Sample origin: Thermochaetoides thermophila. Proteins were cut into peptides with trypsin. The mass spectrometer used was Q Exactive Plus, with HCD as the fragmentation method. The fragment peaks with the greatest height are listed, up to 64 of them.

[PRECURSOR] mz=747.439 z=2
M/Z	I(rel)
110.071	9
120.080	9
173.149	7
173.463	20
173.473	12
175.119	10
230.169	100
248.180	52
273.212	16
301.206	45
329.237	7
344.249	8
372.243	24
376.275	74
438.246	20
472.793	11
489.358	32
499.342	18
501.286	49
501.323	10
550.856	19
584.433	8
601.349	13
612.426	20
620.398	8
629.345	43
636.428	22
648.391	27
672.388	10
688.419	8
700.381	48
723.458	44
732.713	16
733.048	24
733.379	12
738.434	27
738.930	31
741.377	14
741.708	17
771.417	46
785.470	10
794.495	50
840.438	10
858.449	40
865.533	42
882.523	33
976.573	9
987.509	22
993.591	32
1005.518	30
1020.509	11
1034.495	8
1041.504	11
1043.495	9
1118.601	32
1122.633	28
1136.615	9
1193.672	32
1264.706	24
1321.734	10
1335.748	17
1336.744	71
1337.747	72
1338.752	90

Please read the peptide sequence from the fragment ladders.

Neutral precursor mass: 1492.863 Da, from m/z 747.439 at charge 2+.

Series: y; read from: C-terminus; start: water plus a proton (19.018):
y1 376.275: +357.257 = K(+229.16)
y2 489.358: +113.083 = L/I
y3 636.428: +147.070 = F
y4 723.458: +87.030 = S
y5 794.495: +71.037 = A
y6 865.533: +71.038 = A
y7 993.591: +128.058 = Q
y8 1122.633: +129.042 = E
y9 1193.672: +71.039 = A
Taking the last y ion from MH+ leaves 300.20 = A with the terminal +229.16

b series (read from the N-terminus; start 1.007, a proton):
b1 301.206: +300.199 = A with the terminal +229.16
b2 372.243: +71.037 = A
b3 501.286: +129.043 = E
b4 629.345: +128.059 = Q
b5 700.381: +71.036 = A
b6 771.417: +71.036 = A
b7 858.449: +87.032 = S
b8 1005.518: +147.069 = F
b9 1118.601: +113.083 = L/I
Delta (MH+ - H2O - last b): 357.26 = K(+229.16)

Assigned peptide [TMT6plex]-AAEQAASFIK[TMT6plex], theoretical mass 1492.866 Da. The mass differences alone cannot distinguish L from I.

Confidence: 99%
Peak labels: {"230.169": "tag ion", "376.275": "y1", "794.495": "y5", "501.286": "b3", "700.381": "b5", "771.417": "b6", "301.206": "b1", "723.458": "y4", "629.345": "b4", "865.533": "y6", "858.449": "b7", "993.591": "y7", "489.358": "y2", "1118.601": "b9", "1193.672": "y9", "738.930": "precursor-NH3++", "1005.518": "b8", "1122.633": "y8", "738.434": "precursor-H2O++", "372.243": "b2", "636.428": "y3", "987.509": "b8-H2O", "273.212": "a1", "601.349": "a4", "672.388": "a5", "840.438": "b7-H2O", "120.080": "imm. F", "344.249": "a2"}
Likely interfering peptide: [TMT6plex]-VIGIPPPNTK[TMT6plex]/2 at m/z 747.47, with b3 499.342, b4 612.426, y4 688.419, y5 785.470, y6 882.523